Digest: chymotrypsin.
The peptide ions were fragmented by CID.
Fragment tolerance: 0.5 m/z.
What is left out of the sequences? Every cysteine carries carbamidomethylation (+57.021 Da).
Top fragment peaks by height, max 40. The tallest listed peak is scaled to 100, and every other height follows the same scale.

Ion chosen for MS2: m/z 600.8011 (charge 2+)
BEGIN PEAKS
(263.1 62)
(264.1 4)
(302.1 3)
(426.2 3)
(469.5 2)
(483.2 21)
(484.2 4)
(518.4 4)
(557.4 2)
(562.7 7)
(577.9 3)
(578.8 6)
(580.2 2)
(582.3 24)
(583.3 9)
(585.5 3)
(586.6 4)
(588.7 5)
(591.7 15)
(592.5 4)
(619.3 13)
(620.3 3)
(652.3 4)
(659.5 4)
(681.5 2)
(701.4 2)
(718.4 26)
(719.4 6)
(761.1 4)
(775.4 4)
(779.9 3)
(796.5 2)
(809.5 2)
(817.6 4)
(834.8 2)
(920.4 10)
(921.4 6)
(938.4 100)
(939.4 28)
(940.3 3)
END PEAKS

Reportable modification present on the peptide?
No modifications to list.

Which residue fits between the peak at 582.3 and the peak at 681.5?
gap=99.2; residue=valine (V); residue mass=99.1

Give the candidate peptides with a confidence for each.
1. QYLDVVGYPF, 0.99

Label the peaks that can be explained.
- y2, 263.1
- y3, 426.2
- y4, 483.2
- y4 M+1, 484.2
- y5, 582.3
- y5 M+1, 583.3
- precursor-H2O(2+), 591.7
- b5, 619.3
- b5 M+1, 620.3
- y6, 681.5
- b6-NH3, 701.4
- b6, 718.4
- b6 M+1, 719.4
- b7, 775.4
- y7, 796.5
- b8-H2O, 920.4
- b8, 938.4
- b8 M+1, 939.4

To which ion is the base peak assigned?
m/z 938.4, ion b8, the first 8 residues (QYLDVVGY), charge 1+.

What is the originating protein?
Lysosomal alpha-glucosidase (GAA, P10253), residues 353 to 362.